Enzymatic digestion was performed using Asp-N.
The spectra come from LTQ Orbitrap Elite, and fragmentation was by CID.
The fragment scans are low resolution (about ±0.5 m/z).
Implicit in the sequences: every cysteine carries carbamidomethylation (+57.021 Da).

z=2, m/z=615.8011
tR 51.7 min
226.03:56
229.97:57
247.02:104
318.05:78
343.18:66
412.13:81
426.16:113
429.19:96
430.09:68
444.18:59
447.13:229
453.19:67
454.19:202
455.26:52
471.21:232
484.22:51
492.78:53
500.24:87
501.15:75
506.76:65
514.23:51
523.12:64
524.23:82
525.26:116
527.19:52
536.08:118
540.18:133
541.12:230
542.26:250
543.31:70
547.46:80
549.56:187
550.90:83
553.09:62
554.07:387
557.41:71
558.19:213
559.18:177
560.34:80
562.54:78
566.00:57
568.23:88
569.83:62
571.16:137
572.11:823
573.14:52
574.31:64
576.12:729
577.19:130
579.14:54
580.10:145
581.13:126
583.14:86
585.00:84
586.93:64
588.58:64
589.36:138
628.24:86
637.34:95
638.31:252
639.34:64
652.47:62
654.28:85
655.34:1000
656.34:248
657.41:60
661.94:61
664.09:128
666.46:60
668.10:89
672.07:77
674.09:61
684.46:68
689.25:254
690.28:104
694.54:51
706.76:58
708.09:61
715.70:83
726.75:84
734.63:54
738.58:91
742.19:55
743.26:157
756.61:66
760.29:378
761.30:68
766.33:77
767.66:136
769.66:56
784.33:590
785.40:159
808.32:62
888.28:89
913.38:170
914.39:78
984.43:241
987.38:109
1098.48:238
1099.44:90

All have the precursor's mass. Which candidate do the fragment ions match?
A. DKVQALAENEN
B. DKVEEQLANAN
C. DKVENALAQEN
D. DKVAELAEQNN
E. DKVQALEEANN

E = DKVQALEEANN. Ion types: b and y; matched: 13 for A, 9 for B, 8 for C, 12 for D and 19 for E.

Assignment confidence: 99%
Explained peaks: 226.03 b2-H2O | 229.97 y2-NH3 | 247.02 y2 | 318.05 y3 | 343.18 b3 | 447.13 y4 | 453.19 b4-H2O | 454.19 b4-NH3 | 455.26 b4-NH3+i | 471.21 b4 | 514.23 a5 | 524.23 b5-H2O | 525.26 b5-NH3 | 542.26 b5 | 543.31 b5+i | 558.19 y5-H2O or y10²⁺ | 576.12 y5 | 577.19 y5+i | 637.34 b6-H2O | 638.31 b6-NH3 | 639.34 b6-NH3+i | 655.34 b6 | 656.34 b6+i | 689.25 y6 | 690.28 y6+i | 742.19 y7-H2O | 743.26 y7-NH3 | 760.29 y7 | 761.30 y7+i | 766.33 b7-H2O | 784.33 b7 | 785.40 b7+i | 888.28 y8 | 913.38 b8 | 914.39 b8+i | 984.43 b9 | 987.38 y9 | 1098.48 b10 | 1099.44 b10+i